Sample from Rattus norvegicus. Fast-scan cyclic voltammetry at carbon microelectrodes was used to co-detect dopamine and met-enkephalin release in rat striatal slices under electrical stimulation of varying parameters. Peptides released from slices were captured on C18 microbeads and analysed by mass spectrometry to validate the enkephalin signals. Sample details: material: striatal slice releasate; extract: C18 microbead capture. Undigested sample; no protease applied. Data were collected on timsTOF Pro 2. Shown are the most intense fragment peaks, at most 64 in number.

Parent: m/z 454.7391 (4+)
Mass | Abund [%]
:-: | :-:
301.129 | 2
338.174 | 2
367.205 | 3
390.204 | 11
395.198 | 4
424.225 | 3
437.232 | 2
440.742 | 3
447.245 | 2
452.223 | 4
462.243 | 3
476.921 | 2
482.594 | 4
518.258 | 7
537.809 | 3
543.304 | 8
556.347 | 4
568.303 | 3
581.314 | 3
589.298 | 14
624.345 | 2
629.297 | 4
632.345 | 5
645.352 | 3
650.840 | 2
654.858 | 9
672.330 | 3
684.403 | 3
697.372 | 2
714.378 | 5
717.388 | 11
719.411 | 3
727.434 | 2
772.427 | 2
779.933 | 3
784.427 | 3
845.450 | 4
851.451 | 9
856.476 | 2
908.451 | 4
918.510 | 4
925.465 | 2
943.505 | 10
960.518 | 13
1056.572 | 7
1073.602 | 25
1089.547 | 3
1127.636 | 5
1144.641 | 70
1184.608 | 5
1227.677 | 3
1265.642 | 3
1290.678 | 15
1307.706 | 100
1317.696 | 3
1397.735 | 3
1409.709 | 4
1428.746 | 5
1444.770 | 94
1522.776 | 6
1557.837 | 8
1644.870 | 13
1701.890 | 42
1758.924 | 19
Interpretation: GGGSLHYALSRKAGAGGTR
How sure: 99%
Also possible: none close
Modified residues: none; Formula: C76H126N28O24; Calculated monoisotopic mass: 1814.9500 Da; Bond coverage: 13 of 18; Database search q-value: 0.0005; Source protein: Neurofilament heavy polypeptide (Nefh, P16884); Position in protein: 20-38; Taxon: Rattus norvegicus
Peak annotations: 301.13 = internal HY | 338.17 = internal SLH | 390.20 = y4 | 395.20 = internal GSLH | 518.26 = y6 | 589.30 = y7 | 645.35 = y13-18^2 | 714.38 = y14-17^2 | 717.39 = y8 | 851.45 = y17^2 | 856.48 = y9-17 | 943.51 = y10-17 | 960.52 = y10 | 1056.57 = y11-17 | 1073.60 = y11 | 1127.64 = y12-17 | 1144.64 = y12 | 1290.68 = y13-17 | 1307.71 = y13 | 1409.71 = b15-17 | 1444.77 = y14 | 1522.78 = b17-18 | 1557.84 = y15 | 1644.87 = y16 | 1701.89 = y17 | 1758.92 = y18